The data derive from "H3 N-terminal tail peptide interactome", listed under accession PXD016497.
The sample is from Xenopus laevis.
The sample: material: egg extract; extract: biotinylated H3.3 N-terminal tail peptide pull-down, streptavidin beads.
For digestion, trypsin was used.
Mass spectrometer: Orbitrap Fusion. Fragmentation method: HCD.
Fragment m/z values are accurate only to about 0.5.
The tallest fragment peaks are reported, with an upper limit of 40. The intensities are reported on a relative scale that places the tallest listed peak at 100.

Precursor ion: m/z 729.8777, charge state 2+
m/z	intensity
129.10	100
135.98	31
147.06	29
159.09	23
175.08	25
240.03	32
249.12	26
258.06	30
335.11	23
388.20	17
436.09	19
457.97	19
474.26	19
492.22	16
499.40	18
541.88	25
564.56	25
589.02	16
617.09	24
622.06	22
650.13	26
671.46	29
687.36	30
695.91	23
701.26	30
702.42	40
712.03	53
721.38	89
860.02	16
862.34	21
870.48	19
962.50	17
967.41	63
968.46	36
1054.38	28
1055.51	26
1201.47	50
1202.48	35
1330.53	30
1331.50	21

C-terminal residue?
K (lysine).

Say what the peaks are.
ion	m/z
y(9)	967.41
y(11)	1201.47
y(9) isotope	968.46
y(11) isotope	1202.48
b(2)-H2O	240.03
immonium Y	135.98
b(2)	258.06
y(12)	1330.53
y(1)	147.06
y(10)	1054.38
y(6)	650.13
y(3)	335.11
y(12) isotope	1331.50
y(4)	436.09
b(4)-H2O	474.26
y(8)	870.48
b(3)-NH3	388.20
b(4)	492.22

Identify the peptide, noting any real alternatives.
1. KEFSPYGTITSTK, firm